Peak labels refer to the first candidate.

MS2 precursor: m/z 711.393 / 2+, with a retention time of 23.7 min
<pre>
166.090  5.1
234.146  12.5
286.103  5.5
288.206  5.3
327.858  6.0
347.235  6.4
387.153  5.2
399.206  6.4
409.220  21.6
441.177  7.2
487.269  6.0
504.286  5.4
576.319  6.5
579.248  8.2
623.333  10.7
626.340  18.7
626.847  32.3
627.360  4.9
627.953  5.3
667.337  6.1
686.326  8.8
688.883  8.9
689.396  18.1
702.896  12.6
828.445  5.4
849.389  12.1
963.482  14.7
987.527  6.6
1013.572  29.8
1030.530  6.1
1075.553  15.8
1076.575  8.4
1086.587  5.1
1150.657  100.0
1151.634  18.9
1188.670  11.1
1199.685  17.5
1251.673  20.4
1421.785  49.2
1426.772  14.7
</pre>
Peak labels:
ion	m/z
y2	234.146
b3	409.220
internal YNY	441.177
y10 2+	626.340
b5	686.326
b6	849.389
y8	1013.572
b8	1075.553
y10	1251.673
precursor	1421.785
Call: [+57.0215]-ITHYNYLILSK (prob. 80%)
Precursor neutral mass: 1420.771 Da

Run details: The sample derives from Homo sapiens. Protein cleavage by trypsin. Acquisition was done on maXis.